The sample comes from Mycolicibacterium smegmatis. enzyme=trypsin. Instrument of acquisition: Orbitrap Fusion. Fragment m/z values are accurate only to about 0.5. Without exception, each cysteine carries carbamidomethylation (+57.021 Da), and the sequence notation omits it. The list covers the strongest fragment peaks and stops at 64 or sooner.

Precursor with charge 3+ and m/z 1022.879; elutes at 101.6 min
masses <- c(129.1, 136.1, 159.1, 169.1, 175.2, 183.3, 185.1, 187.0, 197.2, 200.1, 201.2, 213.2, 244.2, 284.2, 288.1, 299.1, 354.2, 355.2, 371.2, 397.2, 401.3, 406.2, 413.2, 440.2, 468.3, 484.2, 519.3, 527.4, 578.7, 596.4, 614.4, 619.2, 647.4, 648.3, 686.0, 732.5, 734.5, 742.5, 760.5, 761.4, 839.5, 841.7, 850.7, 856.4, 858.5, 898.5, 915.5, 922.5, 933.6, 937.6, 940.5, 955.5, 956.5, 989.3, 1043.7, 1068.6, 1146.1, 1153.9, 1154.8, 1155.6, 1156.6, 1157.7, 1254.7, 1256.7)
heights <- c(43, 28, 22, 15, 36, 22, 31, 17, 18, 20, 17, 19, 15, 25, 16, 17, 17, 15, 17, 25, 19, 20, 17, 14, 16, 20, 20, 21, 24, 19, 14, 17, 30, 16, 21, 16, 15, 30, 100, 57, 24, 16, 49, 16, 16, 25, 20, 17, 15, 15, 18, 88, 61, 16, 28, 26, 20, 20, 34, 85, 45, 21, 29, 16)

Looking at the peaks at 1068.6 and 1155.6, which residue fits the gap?
A residue mass of 87.0, that of serine (S), matches the observed gap of 87.0.

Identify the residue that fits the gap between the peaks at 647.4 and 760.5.
A difference of 113.1 is observed; it matches leucine or isoleucine (L/I), residue mass 113.1.

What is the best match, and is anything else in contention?
KLEYLIPDALAQGADTLVSIGGVQSNHTR
Certainty: 0.99

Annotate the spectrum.
b6 = 760.5; y9 = 955.5; y11 = 1155.6; y9 iso1 = 956.5; b6 iso1 = 761.4; b16²⁺ = 850.7; y11 iso1 = 1156.6; y1 = 175.2; b14²⁺ or y6 = 742.5; b5 = 647.4; y12 = 1254.7; b9 = 1043.7; Y immonium = 136.1; y10 = 1068.6; y8 = 898.5; b7-H2O = 839.5; y4 = 527.4; b3 = 371.2; b3-NH3 = 354.2; y3 = 413.2; a6 = 732.5; b16-H2O²⁺ or y7 = 841.7; y17²⁺ = 856.4; b5 iso1 = 648.3; y5 or b11²⁺ = 614.4

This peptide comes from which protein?
1-aminocyclopropane-1-carboxylate deaminase (MSMEG_6740, A0R710), residues 53 to 81.

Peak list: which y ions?
y1, y3, y4, y8, y9, y10, y11, y12 and y17.